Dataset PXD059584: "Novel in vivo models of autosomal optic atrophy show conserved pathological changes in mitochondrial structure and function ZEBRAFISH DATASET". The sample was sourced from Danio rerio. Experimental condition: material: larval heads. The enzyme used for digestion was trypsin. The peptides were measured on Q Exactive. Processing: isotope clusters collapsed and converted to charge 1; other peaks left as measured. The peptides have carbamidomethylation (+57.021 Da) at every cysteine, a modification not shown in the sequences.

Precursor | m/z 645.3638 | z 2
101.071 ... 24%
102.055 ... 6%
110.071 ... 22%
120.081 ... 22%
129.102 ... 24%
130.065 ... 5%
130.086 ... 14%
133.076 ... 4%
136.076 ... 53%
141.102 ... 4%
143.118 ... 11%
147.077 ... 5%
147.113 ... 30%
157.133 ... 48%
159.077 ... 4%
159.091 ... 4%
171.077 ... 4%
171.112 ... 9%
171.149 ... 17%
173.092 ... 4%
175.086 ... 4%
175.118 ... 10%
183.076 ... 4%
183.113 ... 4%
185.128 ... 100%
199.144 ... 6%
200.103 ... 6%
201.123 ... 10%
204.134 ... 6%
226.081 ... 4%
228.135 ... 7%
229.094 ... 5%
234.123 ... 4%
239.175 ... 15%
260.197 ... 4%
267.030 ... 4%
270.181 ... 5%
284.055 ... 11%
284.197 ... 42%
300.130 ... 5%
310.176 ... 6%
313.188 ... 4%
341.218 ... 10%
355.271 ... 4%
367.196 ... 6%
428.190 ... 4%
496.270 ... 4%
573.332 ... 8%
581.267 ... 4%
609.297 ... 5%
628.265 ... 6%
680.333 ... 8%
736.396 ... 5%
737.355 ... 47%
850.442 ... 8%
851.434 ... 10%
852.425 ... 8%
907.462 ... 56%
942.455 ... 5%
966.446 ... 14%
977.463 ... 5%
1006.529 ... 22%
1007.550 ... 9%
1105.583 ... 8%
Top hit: IAVVGIGANNAYK - 99%
PTMs: none
Molecular formula: C58H96N16O17
Precursor error: -0.7 ppm
Explained intensity: 63%
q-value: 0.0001
Protein: Glutathione peroxidase (gpx7, Q502E1)
Protein's organism: Danio rerio
Order not fixed by the main ion series: I1-A2, N9-A11
Peaks accounted for:
101.071 ... 24% (?)
102.055 ... 6% (?)
110.071 ... 22% (?)
120.081 ... 22% (?)
129.102 ... 24% (y1-H2O)
130.065 ... 5% (?)
130.086 ... 14% (y1-NH3)
133.076 ... 4% (?)
136.076 ... 53% (Imm-Y)
141.102 ... 4% (?)
143.118 ... 11% (int(AV-CO))
147.077 ... 5% (?)
147.113 ... 30% (y1)
157.133 ... 48% (a2)
159.077 ... 4% (?)
159.091 ... 4% (?)
171.077 ... 4% (?)
171.112 ... 9% (int(AV))
171.149 ... 17% (int(VV-CO))
173.092 ... 4% (?)
175.086 ... 4% (?)
175.118 ... 10% (?)
183.076 ... 4% (?)
183.113 ... 4% (?)
185.128 ... 100% (b2)
199.144 ... 6% (int(VV))
200.103 ... 6% (?)
201.123 ... 10% (?)
204.134 ... 6% (?)
226.081 ... 4% (?)
228.135 ... 7% (int(GIG))
229.094 ... 5% (int(NN))
234.123 ... 4% (?)
239.175 ... 15% (?)
260.197 ... 4% (?)
267.030 ... 4% (?)
270.181 ... 5% (int(AVV))
284.055 ... 11% (?)
284.197 ... 42% (b3)
300.130 ... 5% (int(ANN))
310.176 ... 6% (y2)
313.188 ... 4% (?)
341.218 ... 10% (?)
355.271 ... 4% (?)
367.196 ... 6% (?)
428.190 ... 4% (?)
496.270 ... 4% (?)
573.332 ... 8% (?)
581.267 ... 4% (?)
609.297 ... 5% (y5)
628.265 ... 6% (?)
680.333 ... 8% (y6)
736.396 ... 5% (?)
737.355 ... 47% (y7)
850.442 ... 8% (y8)
851.434 ... 10% (?)
852.425 ... 8% (?)
907.462 ... 56% (y9)
942.455 ... 5% (?)
966.446 ... 14% (?)
977.463 ... 5% (?)
1006.529 ... 22% (y10)
1007.550 ... 9% (?)
1105.583 ... 8% (?)